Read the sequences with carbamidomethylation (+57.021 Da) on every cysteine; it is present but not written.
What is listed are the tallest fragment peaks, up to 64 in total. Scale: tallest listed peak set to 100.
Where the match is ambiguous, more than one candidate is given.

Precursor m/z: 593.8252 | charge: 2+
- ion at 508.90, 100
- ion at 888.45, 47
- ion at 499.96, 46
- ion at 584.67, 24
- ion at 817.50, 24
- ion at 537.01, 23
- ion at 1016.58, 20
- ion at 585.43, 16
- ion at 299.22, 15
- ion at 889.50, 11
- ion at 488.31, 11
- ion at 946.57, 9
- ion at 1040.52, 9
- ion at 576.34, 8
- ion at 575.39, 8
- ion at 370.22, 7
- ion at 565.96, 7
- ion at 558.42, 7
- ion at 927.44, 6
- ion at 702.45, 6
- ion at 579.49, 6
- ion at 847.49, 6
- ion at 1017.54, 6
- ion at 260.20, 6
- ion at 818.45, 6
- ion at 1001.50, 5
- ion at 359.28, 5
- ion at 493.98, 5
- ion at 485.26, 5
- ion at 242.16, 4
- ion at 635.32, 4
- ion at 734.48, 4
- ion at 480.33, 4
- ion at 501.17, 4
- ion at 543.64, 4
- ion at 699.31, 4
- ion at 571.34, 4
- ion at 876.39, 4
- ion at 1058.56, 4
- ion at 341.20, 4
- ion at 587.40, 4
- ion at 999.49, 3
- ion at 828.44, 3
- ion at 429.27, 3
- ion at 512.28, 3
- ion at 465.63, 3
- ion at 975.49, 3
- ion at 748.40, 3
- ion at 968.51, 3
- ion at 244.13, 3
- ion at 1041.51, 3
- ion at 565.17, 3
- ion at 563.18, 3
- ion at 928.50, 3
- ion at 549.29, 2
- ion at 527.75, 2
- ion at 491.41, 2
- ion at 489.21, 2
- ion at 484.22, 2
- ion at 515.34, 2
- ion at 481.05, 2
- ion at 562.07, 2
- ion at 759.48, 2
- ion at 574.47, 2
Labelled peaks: y2 +LK 260.20; y3 +V 359.28; y4 +E 488.31; y5 +V 587.40; y6 +D 702.45; y7 +D 817.50; y8 +A 888.45; y9 +Q 1016.58; y9(2+) 508.90; b3 +AVQ 299.22; b4 +A 370.22; b5 +D 485.26; b7 +DV 699.31; b8 +E 828.44; b9 +V 927.44; b10 +L 1040.52; y2-H2O 242.16; y9-NH3 999.49; y9-H2O(2+) 499.96; precursor-H2O(2+) 584.67; y4 iso1 489.21; y7 iso1 818.45; y8 iso1 889.50; b9 iso1 928.50; y9 iso1 1017.54; b10 iso1 1041.51
Match: AVQADDVEVLK
Conf.: 99%
Precursor mass error: +9.9 ppm; Neutral mass: 1185.636 Da; Cleavage: one end was not made by the enzyme; Order taken from the database: A1-V2

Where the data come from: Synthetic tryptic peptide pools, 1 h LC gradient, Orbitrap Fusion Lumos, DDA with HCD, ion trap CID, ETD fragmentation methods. Recorded for this sample: run type: standard; material: synthetic tryptic peptide pool. Ion dissociation was performed by CID. Fragments were measured at unit resolution, so match them within 0.5 m/z. The peptides are synthetic standards.